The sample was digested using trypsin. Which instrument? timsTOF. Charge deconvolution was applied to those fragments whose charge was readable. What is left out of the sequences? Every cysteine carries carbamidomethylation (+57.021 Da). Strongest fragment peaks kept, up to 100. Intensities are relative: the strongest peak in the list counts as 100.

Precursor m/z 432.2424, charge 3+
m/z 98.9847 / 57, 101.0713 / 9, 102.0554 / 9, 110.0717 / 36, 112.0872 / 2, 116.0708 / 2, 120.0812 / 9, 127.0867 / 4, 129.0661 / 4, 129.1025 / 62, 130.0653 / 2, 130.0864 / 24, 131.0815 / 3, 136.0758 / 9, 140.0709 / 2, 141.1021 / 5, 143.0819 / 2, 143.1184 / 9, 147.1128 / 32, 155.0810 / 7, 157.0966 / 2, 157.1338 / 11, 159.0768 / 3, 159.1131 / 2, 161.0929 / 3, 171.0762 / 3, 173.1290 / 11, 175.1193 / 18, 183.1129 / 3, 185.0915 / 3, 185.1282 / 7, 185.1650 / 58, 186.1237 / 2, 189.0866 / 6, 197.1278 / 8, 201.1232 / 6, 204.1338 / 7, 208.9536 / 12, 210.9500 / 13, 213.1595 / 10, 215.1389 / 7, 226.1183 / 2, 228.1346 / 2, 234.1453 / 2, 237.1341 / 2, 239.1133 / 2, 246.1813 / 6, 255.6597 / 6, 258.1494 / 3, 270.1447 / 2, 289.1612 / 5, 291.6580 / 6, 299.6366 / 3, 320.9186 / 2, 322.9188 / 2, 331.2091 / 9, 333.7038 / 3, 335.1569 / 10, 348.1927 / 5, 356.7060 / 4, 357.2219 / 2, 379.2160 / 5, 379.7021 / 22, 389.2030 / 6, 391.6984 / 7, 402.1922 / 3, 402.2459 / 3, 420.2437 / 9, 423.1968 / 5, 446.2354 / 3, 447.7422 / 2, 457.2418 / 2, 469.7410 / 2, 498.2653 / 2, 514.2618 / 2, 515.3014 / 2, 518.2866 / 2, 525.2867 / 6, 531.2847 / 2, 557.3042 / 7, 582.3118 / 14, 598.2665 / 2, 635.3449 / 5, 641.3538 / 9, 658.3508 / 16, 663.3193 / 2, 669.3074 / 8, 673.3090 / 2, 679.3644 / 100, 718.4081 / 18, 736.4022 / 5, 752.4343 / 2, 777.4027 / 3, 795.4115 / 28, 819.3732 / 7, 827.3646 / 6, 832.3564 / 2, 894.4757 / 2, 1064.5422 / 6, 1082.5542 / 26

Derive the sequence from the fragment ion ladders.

The neutral mass calculated from the precursor m/z 432.2424 and charge 3+ is 1293.705 Da.

y ladder, read from the C-terminal end, beginning with water plus a proton (19.018):
y1 147.1128: +128.0950 = K
y2 246.1813: +99.0685 = V
y4 420.2437: +174.0624 = a mass that would fit S + S
y5 557.3042: +137.0605 = H
y6 658.3508: +101.0466 = T
y7 795.4115: +137.0607 = H
y8 894.4757: +99.0642 = V
y10 1082.5542: +188.0785 = a gap, perhaps G + M, or S + T
Beyond the last y ion, up to the whole peptide (MH+): 212.16 = a gap, perhaps L/I + V

From these steps alone: [gap 212.16][gap 188.0785]VHTH[gap 174.0624]VK.

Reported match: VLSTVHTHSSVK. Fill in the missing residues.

212.16: VL, 212.152 by calculation
188.0785: ST, 188.080 by calculation
174.0624: SS, 174.064 by calculation
Total: 1293.704 Da calculated, 1293.705 Da from the precursor.

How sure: 99%
Peak annotations:
m/z 129.10: y1-H2O+
m/z 185.17: a2+
m/z 110.07: immonium H
m/z 147.11: y1+
m/z 795.41: y7+
m/z 1082.55: y10+
m/z 130.09: y1-NH3+
m/z 658.35: y6+
m/z 213.16: b2+
m/z 420.24: y4+
m/z 557.30: y5+
m/z 1064.54: y10-H2O+
m/z 246.18: y2+
m/z 389.20: y7-H2O++
m/z 777.40: y7-H2O+
m/z 447.74: y8++
m/z 894.48: y8+
m/z 498.27: y9++